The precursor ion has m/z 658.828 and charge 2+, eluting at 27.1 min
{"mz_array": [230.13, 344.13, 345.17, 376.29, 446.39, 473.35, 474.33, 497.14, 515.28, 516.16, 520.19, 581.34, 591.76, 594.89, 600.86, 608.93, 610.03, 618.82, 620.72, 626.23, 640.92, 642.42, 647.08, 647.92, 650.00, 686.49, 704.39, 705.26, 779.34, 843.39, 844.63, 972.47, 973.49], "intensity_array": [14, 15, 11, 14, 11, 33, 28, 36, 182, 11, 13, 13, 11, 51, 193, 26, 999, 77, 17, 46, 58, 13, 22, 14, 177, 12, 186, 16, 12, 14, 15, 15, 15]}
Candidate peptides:
#1 (+229.16)-ESS(+79.97)PSGSK(+229.16)	95%
Mods: a TMT 6/10/11-plex tag on the N-terminus, phosphorylation on S3 and a TMT 6/10/11-plex tag on K8 | Elemental formula: C46[13C]8H92N11[15N]2O22P | Calculated mass: 1315.6427 Da | Explained intensity: 67% | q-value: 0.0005 | Precursor neutral mass: 1315.641 Da
Fragment annotation:
- y(5), 704.39
- b(3)-H3PO4, 515.28
- b(7)-H3PO4, 843.39
- p-H3PO4^2+, 610.03
- p-H2O^2+, 650.00
- b(3)-H3PO4 isotope, 516.16
- y(5) isotope, 705.26

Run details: The sample under study is from Mus musculus. The sample: material: striatum; treatment: L-DOPA; extract: phosphopeptide enrichment (Fe-NTA). Cleavage enzyme: trypsin. Peptides were fragmented with CID and the spectra were recorded on Orbitrap Fusion. Fragment m/z values are accurate only to about 0.5.